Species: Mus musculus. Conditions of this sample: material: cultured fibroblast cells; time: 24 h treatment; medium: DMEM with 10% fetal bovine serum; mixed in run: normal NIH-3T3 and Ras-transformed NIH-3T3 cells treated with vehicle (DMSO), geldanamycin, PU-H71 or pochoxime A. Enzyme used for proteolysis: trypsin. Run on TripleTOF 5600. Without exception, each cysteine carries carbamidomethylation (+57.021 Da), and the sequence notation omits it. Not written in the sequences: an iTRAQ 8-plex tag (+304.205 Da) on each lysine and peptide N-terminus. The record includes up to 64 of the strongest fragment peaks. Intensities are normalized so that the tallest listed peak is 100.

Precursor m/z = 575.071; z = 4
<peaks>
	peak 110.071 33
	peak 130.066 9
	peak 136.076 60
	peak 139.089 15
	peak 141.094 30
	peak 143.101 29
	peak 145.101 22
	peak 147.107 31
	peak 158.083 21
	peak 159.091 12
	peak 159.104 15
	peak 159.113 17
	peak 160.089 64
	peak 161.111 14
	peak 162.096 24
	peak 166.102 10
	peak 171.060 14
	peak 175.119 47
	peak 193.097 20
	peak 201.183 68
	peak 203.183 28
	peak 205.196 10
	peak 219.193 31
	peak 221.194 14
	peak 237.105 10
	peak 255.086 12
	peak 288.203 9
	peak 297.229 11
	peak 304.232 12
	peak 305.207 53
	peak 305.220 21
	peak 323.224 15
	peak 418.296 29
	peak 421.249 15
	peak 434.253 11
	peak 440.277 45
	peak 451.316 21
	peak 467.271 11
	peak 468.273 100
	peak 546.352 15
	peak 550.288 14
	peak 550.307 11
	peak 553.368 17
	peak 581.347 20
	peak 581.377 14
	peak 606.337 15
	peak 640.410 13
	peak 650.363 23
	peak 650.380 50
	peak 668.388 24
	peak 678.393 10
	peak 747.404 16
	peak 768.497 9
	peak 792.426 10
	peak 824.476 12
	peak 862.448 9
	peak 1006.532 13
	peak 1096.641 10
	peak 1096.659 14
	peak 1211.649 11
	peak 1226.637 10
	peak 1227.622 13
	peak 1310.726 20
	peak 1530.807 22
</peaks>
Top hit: YISVGYVDNKEFVR [very strong]
Molecular formula: C92[13C]14H165N25[15N]2O29 | Share of listed intensity explained: 34% | Cleavages seen: 11 of 13
Marked peaks:
136.076 imm. Y
175.119 y1
421.249 y3
440.277 a1
468.273 b1
550.307 y4
553.368 a2
581.347 b2
606.337 y7²⁺
650.380 b3-H2O
668.388 b3
824.476 b5
1096.641 y6
1211.649 y7
1310.726 y8
1530.807 y10